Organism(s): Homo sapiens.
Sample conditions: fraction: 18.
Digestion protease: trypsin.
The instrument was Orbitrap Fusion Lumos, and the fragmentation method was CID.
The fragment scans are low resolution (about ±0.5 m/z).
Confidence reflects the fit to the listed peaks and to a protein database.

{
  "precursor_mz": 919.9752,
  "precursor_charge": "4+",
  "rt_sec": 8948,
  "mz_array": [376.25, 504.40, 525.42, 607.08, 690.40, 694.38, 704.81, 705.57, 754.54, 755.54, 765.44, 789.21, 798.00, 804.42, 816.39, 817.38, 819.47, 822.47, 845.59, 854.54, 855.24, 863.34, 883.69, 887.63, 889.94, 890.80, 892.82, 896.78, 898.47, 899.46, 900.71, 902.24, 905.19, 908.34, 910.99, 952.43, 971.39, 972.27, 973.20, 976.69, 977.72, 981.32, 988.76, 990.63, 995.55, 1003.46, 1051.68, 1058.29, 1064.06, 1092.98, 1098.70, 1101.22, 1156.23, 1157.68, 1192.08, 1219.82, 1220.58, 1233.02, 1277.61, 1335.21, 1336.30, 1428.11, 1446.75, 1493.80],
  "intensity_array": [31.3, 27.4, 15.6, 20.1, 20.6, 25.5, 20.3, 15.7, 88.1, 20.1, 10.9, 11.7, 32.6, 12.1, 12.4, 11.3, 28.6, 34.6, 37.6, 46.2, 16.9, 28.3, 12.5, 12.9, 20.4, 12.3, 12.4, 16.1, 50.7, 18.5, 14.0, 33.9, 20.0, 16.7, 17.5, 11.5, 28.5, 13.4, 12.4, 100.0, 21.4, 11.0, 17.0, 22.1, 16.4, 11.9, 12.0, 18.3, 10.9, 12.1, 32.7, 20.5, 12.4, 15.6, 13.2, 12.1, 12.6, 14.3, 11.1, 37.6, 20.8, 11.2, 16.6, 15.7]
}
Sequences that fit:
1) [TMT6plex]-SFIK[TMT6plex]DYPVVSIEDPFDQDDWGAW[Trp->Kynurenin]QK[TMT6plex]	fairly high
Mods: a TMT 6/10/11-plex tag on the N-terminus, a TMT 6/10/11-plex tag on K4, oxidation to kynurenine on W23 and a TMT 6/10/11-plex tag on K25
Elemental formula: C162[13C]12H253N34[15N]3O50
Calculated monoisotopic mass: 3675.8706 Da
Species: Homo sapiens
Observed mass: 3675.872 Da
Peak assignments: 376.25 (y1), 504.40 (y2), 525.42 (b5^2), 607.08 (b6^2), 694.38 (y3), 704.81 (b8^2), 754.54 (b9^2), 765.44 (y4), 798.00 (b10^2), 804.42 (y5-18), 822.47 (y5), 854.54 (b11^2 or y12-18^2), 863.34 (y12^2), 976.69 (b13^2), 1098.70 (b15^2), 1156.23 (b16^2), 1220.58 (y8-18 or b17^2), 1233.02 (y19^2), 1277.61 (b18^2), 1335.21 (b19^2), 1428.11 (b20^2)